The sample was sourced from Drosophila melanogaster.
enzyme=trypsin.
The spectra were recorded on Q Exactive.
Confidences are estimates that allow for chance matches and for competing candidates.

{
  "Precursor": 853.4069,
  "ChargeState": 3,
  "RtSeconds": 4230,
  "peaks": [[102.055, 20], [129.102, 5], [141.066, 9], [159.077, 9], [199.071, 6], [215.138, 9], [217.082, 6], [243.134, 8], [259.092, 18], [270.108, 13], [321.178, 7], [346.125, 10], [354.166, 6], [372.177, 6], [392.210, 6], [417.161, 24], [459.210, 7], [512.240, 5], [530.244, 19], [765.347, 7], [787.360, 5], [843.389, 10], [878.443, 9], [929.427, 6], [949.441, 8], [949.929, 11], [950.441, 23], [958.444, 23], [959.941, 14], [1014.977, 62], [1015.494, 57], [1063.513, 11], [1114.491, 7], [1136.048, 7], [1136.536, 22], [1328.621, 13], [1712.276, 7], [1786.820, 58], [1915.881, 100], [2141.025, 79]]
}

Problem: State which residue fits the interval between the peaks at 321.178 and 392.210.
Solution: Gap 71.032: alanine (A), residue mass 71.037.

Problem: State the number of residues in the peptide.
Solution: 23 residues.

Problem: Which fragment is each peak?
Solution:
1915.881: y17
1014.977: y18^2
1786.820: y16
417.161: b4
958.444: y17^2
102.055: Imm-E
530.244: b5
259.092: int EE
270.108: b3-H2O
1328.621: y12
1063.513: y10
949.929: y17-NH3^2
346.125: int SEE
843.389: y15^2
141.066: b2-H2O
878.443: y8
159.077: b2
215.138: int TL
949.441: y17-H2O^2
243.134: int EL
765.347: y7
321.178: y3
459.210: int SEEL
1136.048: y20^2
354.166: int EEL-H2O
392.210: y4
372.177: int EEL
199.071: int SE-H2O
217.082: int SE
129.102: y1-H2O
512.240: b5-H2O

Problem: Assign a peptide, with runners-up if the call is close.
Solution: ASEELIETLEDHQGQLQNMASSK
Certainty: 99%

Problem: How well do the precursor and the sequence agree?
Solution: With a calculated m/z of 853.4061, the error comes to +0.9 ppm.

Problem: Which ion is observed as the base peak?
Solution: m/z 1915.881 is assigned as y17, that is, the last 17 residues (ETLEDHQGQLQNMASSK), charge 1+.

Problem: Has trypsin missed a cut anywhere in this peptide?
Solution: Missed sites: 0.

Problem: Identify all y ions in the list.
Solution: y3, y4, y7, y8, y10, y12, y15, y16, y17, y18 and y20.